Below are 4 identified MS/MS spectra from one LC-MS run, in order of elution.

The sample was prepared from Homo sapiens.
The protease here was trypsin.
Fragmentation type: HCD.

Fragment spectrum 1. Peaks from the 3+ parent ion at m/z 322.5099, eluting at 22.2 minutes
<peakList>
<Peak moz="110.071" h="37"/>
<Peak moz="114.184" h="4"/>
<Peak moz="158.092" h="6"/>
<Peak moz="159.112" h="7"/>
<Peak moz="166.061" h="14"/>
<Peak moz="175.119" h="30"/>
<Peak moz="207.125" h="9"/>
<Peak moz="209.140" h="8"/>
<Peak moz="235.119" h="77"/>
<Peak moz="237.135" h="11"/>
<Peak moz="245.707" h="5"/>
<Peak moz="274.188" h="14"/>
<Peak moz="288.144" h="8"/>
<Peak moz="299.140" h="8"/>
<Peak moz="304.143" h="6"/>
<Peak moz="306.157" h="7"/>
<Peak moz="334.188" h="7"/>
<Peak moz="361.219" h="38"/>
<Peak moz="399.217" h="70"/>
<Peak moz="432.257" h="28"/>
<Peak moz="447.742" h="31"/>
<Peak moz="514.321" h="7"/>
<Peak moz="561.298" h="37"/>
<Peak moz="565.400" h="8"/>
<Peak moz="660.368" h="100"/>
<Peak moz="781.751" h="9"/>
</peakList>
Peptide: APHVQ(deam)ASVR
Est. probability: 0.99
Formula: C41H68N14O13; Protein: Protein FAM8A1 (FAM8A1, Q9UBU6); Order taken from the database: none
Interpreted peaks:
110.071 → H immonium
158.092 → y1-NH3
175.119 → y1
207.125 → internal PH-CO
209.140 → internal HV-CO
235.119 → internal PH
237.135 → internal HV
274.188 → y2
288.144 → b3-H2O
306.157 → b3
334.188 → internal PHV
361.219 → y3
399.217 → y7²⁺
432.257 → y4
447.742 → y8²⁺
561.298 → y5
660.368 → y6

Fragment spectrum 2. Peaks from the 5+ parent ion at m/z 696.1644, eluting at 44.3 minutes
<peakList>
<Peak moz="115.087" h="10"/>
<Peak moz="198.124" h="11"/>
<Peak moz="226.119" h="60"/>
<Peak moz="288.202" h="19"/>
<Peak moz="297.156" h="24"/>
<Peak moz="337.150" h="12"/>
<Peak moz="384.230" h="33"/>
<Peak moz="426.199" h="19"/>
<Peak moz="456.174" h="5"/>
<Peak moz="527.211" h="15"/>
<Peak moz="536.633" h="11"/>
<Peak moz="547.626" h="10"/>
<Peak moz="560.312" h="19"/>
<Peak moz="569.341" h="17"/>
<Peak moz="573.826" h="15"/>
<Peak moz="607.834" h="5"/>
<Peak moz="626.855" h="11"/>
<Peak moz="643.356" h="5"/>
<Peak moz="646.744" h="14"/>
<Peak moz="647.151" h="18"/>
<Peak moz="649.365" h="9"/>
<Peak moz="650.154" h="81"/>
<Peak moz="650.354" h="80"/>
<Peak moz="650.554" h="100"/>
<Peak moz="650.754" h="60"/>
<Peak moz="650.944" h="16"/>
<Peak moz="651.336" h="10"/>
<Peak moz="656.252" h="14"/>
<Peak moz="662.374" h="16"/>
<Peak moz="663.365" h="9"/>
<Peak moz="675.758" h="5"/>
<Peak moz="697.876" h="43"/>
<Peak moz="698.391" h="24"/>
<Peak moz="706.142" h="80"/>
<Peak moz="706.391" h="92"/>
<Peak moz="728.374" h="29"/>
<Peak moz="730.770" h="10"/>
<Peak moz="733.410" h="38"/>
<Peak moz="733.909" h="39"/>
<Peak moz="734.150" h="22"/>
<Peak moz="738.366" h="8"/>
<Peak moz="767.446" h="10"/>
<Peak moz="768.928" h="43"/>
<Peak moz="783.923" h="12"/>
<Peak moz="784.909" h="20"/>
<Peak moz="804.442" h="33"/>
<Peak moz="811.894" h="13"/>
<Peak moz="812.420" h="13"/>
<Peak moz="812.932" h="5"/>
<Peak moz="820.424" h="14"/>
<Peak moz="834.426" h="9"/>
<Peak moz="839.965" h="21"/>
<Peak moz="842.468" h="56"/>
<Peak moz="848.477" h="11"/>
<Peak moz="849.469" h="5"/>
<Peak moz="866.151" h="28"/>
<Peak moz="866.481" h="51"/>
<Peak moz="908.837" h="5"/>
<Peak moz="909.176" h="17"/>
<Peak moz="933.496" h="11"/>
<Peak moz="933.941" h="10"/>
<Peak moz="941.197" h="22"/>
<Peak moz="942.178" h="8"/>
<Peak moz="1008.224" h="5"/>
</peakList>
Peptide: DDPQAEPQAPGRPTAPGLAAAAAADKLEPPRELR
Est. probability: 0.90
Formula: C149H242N46O50; Protein: Protein FAM8A1 (FAM8A1, Q9UBU6); Order taken from the database: P3-Q4, P10-A15, P16-L18, K26-E28, P29-E32, L33-R34
Interpreted peaks:
226.119 → internal APG
288.202 → y2
297.156 → internal PQA
384.230 → y6²⁺
426.199 → internal PQAE
456.174 → b4
527.211 → b5
536.633 → y15³⁺
560.312 → y16³⁺
569.341 → y9²⁺
626.855 → y10²⁺
649.365 → y19³⁺
650.154 → y32⁵⁺
650.354 → y32⁵⁺ iso1
650.554 → y32⁵⁺ iso2
650.754 → y32⁵⁺ iso3
656.252 → b6
662.374 → y11²⁺
733.410 → y13²⁺
733.909 → y13²⁺ iso1
767.446 → y6
768.928 → y14²⁺
804.442 → y15²⁺
839.965 → y16²⁺
842.468 → y25³⁺
866.151 → y26³⁺
866.481 → y26³⁺ iso1
908.837 → y27³⁺
909.176 → y27³⁺ iso1
941.197 → y28³⁺

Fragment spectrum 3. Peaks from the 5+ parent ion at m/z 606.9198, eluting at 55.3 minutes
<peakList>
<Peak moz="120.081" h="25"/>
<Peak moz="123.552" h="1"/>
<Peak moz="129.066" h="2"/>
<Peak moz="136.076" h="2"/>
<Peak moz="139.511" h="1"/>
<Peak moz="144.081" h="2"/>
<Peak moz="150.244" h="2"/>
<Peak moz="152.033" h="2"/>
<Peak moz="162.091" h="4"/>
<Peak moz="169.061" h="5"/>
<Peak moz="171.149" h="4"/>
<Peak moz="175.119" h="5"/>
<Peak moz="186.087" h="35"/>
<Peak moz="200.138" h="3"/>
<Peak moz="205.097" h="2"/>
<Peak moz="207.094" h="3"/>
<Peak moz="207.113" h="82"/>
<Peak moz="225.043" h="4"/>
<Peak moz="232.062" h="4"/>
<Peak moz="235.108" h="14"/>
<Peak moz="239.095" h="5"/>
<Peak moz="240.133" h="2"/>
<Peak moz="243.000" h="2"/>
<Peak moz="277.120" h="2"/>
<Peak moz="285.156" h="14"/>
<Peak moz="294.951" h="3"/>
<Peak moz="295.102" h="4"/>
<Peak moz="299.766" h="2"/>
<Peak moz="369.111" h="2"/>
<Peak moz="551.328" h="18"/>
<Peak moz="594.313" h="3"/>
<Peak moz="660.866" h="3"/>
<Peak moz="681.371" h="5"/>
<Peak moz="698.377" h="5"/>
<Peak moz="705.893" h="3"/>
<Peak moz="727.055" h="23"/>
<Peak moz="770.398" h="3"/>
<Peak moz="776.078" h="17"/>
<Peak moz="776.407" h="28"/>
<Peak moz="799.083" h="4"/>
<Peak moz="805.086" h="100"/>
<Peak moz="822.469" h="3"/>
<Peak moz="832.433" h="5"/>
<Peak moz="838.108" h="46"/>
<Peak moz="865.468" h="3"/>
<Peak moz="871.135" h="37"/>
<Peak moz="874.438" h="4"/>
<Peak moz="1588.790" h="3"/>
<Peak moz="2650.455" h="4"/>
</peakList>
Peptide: SFGQVVSFSTLIMWRRGHGPQSFIHR
Est. probability: 0.90
Formula: C138H208N42O34S; Protein: Testis-specific Y-encoded-like protein 6 (TSPYL6, Q8N831); Order taken from the database: S1-F2, G3-Q4, S9-H25
Interpreted peaks:
120.081 → F immonium
175.119 → y1
186.087 → internal GQ
205.097 → internal FG
207.113 → a2
235.108 → b2
285.156 → internal GQV
727.055 → y18³⁺
770.398 → y6-NH3
776.078 → y19³⁺
776.407 → y19³⁺ iso1
805.086 → y20³⁺
838.108 → y21³⁺
871.135 → y22³⁺
874.438 → y14-NH3²⁺

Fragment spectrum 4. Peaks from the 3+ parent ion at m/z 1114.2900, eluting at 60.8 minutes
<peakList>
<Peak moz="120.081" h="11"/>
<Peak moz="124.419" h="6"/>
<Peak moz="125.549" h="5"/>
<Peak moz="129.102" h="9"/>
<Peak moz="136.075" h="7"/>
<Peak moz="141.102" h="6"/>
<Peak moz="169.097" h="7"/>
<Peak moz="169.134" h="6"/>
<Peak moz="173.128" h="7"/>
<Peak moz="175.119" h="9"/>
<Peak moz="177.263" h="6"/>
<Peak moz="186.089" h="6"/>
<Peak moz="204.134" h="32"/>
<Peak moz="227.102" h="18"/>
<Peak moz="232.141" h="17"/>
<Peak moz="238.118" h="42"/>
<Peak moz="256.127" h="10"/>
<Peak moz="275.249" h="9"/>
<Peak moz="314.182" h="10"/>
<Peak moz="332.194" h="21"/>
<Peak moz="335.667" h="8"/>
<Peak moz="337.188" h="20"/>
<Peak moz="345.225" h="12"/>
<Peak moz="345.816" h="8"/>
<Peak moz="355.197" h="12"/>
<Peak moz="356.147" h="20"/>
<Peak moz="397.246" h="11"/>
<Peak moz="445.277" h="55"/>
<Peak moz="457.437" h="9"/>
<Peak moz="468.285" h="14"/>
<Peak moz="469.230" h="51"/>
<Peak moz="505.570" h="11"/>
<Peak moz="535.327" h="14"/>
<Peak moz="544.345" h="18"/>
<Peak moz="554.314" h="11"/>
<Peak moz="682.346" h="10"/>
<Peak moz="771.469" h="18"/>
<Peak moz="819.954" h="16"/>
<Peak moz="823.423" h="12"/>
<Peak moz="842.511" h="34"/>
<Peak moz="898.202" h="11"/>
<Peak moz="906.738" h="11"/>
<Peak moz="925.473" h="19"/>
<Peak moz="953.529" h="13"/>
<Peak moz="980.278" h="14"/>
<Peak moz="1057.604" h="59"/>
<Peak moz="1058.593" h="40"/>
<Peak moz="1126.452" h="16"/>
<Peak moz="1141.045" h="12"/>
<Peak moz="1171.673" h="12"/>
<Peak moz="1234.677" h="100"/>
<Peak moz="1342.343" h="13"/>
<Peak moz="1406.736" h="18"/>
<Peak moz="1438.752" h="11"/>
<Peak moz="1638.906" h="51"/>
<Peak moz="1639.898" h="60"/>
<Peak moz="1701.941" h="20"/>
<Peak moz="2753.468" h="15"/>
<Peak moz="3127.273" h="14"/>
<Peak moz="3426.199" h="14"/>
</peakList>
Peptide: GSGLLGSQPQPVIPASVIPEELISQAQVVLQGK with an M+1 precursor
Est. probability: 0.90
Formula: C149H251N39O47; Protein: E3 ubiquitin-protein ligase UBR5 (UBR5, O95071); Order taken from the database: G1-Q10, P11-I13, P14-I18, P19-I23, S24-Q25, Q27-V28, G32-K33
Interpreted peaks:
129.102 → y1-H2O
141.102 → internal PA-CO
169.097 → internal PA
186.089 → internal QG
204.134 → y2
227.102 → internal PE
238.118 → internal PAS-H2O
256.127 → internal PAS
314.182 → y3-H2O
332.194 → y3
355.197 → internal PASV
356.147 → internal PEE
397.246 → internal SVIP
445.277 → y4
468.285 → internal PASVI
469.230 → internal IPEE
535.327 → internal PQPVI
544.345 → y5
682.346 → b8-H2O
771.469 → y7
819.954 → y15²⁺
842.511 → y8
925.473 → b10
1057.604 → y10
1234.677 → b13
1638.906 → y15
1639.898 → y15 iso1
1701.941 → b18